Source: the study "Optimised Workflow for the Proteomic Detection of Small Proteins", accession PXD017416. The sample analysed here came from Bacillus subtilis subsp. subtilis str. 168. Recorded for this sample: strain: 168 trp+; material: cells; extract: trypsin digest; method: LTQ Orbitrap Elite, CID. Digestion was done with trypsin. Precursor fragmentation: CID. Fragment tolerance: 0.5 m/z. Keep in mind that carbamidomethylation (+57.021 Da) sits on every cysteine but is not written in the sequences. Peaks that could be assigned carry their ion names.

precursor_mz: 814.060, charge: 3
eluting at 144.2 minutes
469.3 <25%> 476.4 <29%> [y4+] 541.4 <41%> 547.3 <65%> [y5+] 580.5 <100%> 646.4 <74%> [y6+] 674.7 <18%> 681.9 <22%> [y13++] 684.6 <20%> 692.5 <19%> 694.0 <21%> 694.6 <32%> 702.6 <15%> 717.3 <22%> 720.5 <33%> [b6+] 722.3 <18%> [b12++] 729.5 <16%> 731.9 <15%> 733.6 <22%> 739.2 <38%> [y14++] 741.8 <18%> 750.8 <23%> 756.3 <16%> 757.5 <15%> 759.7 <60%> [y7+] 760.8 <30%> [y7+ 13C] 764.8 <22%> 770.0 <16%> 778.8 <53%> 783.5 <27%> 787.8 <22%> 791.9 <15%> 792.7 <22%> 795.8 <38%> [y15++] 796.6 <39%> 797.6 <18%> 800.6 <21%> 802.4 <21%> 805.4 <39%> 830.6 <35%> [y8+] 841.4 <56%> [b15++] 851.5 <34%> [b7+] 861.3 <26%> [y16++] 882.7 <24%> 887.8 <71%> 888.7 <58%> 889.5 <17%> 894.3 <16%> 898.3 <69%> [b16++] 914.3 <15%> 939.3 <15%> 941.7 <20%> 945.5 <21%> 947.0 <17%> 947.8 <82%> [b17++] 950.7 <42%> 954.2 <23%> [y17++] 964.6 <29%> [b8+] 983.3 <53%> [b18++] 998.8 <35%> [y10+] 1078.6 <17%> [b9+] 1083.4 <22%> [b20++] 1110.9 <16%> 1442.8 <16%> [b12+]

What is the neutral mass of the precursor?
The neutral mass is 2439.158 Da, from (m/z − 1.00728) × 3.

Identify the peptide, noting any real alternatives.
YSPDAWMLNYSNPAAIVAEATR (confident, 99%)

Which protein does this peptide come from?
Maltose-6'-phosphate glucosidase (glvA, P54716), residues 138 to 159.

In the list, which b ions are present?
b6, b7, b8, b9, b12, b15, b16, b17, b18 and b20.

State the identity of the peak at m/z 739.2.
m/z 739.2 is due to y14++, that is, the last 14 residues (NYSNPAAIVAEATR), charge 2+.